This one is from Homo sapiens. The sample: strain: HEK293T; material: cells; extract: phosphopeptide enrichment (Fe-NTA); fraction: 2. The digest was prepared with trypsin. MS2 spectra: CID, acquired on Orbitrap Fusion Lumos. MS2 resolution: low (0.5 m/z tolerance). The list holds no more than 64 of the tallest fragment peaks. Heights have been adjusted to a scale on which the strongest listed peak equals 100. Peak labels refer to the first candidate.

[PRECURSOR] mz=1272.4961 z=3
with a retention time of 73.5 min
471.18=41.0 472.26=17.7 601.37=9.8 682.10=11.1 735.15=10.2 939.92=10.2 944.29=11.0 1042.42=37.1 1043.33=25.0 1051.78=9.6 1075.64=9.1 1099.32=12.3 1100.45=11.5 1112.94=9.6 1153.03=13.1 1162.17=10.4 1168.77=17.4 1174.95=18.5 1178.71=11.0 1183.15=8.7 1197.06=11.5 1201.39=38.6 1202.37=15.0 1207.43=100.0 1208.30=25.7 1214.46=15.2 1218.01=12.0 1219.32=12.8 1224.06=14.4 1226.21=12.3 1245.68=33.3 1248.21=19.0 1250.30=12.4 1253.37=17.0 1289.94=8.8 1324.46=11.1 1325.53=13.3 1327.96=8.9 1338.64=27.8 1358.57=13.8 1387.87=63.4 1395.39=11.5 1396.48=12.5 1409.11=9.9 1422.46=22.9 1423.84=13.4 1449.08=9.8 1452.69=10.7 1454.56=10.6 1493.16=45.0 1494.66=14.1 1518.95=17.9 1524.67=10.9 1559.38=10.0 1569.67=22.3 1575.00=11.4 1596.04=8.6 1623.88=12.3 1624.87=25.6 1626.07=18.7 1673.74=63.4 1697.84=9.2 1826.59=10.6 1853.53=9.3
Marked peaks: 471.18 b2, 472.26 b2 M+1, 682.10 y6, 1042.42 b7, 1043.33 b7 M+1, 1099.32 b8, 1112.94 b19-H3PO4 2+, 1153.03 b19-H2O 2+, 1162.17 b19 2+, 1197.06 y22-H3PO4 2+, 1245.68 y22 2+, 1324.46 y12-H3PO4, 1325.53 b10, 1338.64 y25-H3PO4 2+, 1387.87 y25 2+, 1395.39 y13-H3PO4, 1396.48 y13-H3PO4 M+1, 1422.46 y12, 1596.04 b27 2+, 1624.87 y29 2+, 1697.84 b14, 1826.59 b15
Candidates, best first:
1. [+229.1629]-LQPPS[+79.9663]PLGPEGSVEES[+79.9663]EAEAS[+79.9663]GEEEEGDGT[+79.9663]PR (80%)
2. [+229.1629]-LQPPS[+79.9663]PLGPEGS[+79.9663]VEESEAEAS[+79.9663]GEEEEGDGT[+79.9663]PR (10%)
Protein: Helicase SRCAP (SRCAP, Q6ZRS2)
Location: 3157-3188
Taxon: Homo sapiens
Observed mass: 3814.466 Da